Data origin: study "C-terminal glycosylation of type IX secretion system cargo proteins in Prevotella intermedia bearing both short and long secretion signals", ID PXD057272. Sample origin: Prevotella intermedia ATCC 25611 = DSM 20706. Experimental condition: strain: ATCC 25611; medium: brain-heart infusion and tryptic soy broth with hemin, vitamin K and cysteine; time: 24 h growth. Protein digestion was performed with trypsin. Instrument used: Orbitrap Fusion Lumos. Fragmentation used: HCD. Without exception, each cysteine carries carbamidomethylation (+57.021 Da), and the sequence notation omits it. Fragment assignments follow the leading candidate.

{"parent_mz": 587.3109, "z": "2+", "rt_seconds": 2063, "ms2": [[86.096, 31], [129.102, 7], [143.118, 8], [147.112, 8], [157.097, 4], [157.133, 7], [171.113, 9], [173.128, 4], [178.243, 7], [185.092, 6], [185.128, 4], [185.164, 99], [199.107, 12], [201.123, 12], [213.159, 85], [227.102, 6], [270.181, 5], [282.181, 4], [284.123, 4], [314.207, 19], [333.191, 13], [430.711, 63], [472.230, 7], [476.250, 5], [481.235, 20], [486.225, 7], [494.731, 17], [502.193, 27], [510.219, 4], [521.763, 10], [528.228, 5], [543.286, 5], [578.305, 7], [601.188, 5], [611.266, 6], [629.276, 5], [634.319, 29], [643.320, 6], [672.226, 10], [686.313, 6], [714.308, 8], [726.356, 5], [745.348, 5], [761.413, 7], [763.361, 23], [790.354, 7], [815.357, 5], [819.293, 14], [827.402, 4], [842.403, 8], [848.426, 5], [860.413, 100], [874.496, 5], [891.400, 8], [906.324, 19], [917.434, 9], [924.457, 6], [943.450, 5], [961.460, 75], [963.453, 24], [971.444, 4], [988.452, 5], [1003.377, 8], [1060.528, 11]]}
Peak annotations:
ion	m/z
y1	147.112
y2	333.191
y3	476.250
y5	634.319
y6	763.361
y7	860.413
y7^2	430.711
y8	961.460
y8^2	481.235
y9	1060.528
b2	213.159
b3	314.207
y1-H2O	129.102
y6-H2O	745.348
y7-H2O	842.403
y8-H2O	943.450
y8-H2O^2	472.230
y9-H2O^2	521.763
a2	185.164
precursor-H2O^2	578.305
int(TP-CO)	171.113
int(VT-CO)	173.128
int(TP)	199.107
int(VT)	201.123
int(PE)	227.102
int(PEG)	284.123
int(PEGTE[Methyl])	528.228
int(PEGTE[Methyl]W)	714.308
immonium L/I	86.096
Interpretation: IVTPEGTE[Methyl]WK [0.90]
PTMs: methylation on E8 | Molecular formula: C54H84N12O17 | Error: -0.4 ppm | Intensity explained: 71% | Backbone bonds with an ion: 8 of 9 | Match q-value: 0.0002 | Protein: 50S ribosomal protein L7/L12 (CUB97_02415, A0A2M8MB88) | Taxon: Prevotella intermedia | Neutral mass: 1172.607 Da | Order taken from the database: G6-T7